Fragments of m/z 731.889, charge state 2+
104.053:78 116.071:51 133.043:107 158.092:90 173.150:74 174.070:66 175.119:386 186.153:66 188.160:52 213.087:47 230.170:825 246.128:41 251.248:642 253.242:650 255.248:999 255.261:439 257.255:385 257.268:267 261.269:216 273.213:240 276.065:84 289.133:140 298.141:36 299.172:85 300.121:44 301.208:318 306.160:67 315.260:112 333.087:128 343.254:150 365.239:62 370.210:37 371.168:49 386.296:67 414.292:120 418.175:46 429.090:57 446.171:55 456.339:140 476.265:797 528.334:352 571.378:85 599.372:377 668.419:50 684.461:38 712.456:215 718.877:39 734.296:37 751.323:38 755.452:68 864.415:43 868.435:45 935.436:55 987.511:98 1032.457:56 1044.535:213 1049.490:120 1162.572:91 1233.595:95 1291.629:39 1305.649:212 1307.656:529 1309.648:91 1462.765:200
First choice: (+229.16)-ALNALC(+57.02)DGLMR 99%
Modifications: a TMT 6/10/11-plex tag on the N-terminus and carbamidomethylation on C6
Elemental formula: C58[13C]4H108N17[15N]O18S2
Calculated mass: 1461.7635 Da
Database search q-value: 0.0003
Protein match: Enoyl-CoA hydratase, mitochondrial (A0A3Q2FGB0)
Location: 58-68
Neutral mass: 1461.763 Da
Order not shown by the fragments: C6-D7
Assigned peaks: 104.053 -> immonium M | 133.043 -> immonium C(cam) | 158.092 -> y1-NH3 | 175.119 -> y1 | 230.170 -> intact tag | 273.213 -> a1 | 289.133 -> y2-NH3 | 299.172 -> internal LNA | 301.208 -> b1 | 306.160 -> y2 | 333.087 -> internal C(+57.02)DG | 386.296 -> a2 | 414.292 -> b2 | 446.171 -> internal LC(+57.02)DG | 476.265 -> y4 | 528.334 -> b3 | 571.378 -> a4 | 599.372 -> b4 | 684.461 -> a5 | 712.456 -> b5 | 734.296 -> y6-NH3 | 751.323 -> y6 | 864.415 -> y7 | 935.436 -> y8 | 987.511 -> b7 | 1032.457 -> y9-NH3 | 1044.535 -> b8 | 1049.490 -> y9 | 1162.572 -> y10 | 1462.765 -> p

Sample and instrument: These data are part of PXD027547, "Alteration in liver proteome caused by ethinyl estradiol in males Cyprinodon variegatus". The sample material stems from Cyprinodon variegatus. Recorded for this sample: run type: fraction series; material: liver; sex: male; TMT mix: 5 ethinyl estradiol 100 ng/L pools and 5 solvent control (DMSO) pools; time: 7 days exposure. Digested with trypsin. MS used: LTQ Orbitrap Elite.